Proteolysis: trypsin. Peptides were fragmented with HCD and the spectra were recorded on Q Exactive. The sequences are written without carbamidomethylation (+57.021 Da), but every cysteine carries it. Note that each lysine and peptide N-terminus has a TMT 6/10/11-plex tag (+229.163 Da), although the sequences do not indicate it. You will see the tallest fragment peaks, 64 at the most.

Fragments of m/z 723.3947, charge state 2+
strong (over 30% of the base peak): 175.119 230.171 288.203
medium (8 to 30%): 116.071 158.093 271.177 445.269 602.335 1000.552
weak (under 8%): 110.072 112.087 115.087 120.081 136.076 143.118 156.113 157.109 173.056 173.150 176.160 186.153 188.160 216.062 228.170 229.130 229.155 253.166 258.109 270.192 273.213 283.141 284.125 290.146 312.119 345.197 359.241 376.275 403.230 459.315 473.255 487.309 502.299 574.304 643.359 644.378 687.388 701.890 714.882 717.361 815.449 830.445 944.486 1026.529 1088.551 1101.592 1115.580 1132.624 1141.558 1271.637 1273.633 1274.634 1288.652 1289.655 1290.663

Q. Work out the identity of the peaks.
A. y(1) = 175.119; y(3) = 359.241; y(4) = 502.299; y(9) = 1101.592; b(1) = 345.197; b(2) = 473.255; b(3) = 574.304; b(4) = 687.388; b(5) = 815.449; b(6) = 944.486; y(1)-H2O = 157.109; y(1)-NH3 = 158.093; y(2)-NH3 = 229.130; precursor-NH3 2+ = 714.882; imm(R-NH3) = 112.087; tag ion = 230.171

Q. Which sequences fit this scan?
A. DQTLQEE(me)LAR [90%]